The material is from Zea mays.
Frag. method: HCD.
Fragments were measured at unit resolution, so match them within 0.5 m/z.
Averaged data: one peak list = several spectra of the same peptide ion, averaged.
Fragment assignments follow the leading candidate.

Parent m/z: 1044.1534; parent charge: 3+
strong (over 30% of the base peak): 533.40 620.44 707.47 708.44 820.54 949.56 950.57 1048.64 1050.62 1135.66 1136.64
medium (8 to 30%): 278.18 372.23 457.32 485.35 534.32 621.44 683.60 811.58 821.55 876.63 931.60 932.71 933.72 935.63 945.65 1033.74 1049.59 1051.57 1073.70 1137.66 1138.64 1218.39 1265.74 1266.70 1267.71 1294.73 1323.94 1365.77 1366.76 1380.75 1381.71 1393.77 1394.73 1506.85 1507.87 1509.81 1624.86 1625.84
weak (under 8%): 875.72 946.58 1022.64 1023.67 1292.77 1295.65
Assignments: y5 (533.40), y6 +S (620.44), y7 +S (707.47), y8 +I (820.54), y9 +E (949.56), y10 +V (1048.64), y11 +S (1135.66), y12 +M (1266.70), y13 +N (1380.75), y14 +E (1509.81), y15 +D (1624.86), y23^2+ (1323.94), b5 (372.23), b6 +I (485.35), b9 +FFR (935.63), b10 +D (1050.62), b12 +PM[Oxidation] (1294.73), b13 +V (1393.77), b14 +L (1506.85), b15^2+ +D (811.58), y9-H2O (931.60), a6 (457.32), a10 (1022.64), a13 (1365.77), y5 iso1 (534.32), y6 iso1 (621.44), y7 iso1 (708.44), y8 iso1 (821.55), y9 iso1 (950.57), y10 iso1 (1049.59), b10 iso1 (1051.57), y11 iso1 (1136.64), y12 iso1 (1267.71), b12 iso1 (1295.65), y13 iso1 (1381.71), b13 iso1 (1394.73), b14 iso1 (1507.87), y15 iso1 (1625.84)
Peptide matches:
1. GAGADIFFRDPM[Oxidation]VLDENMSVEISSPSSSR - very strong
Monoisotopic mass: 3129.4383 Da; Intensity explained: 86%; Bonds covered: 17 of 28; Order not fixed by the main ion series: G1-D5, F7-R9, P11-M12, P25-R29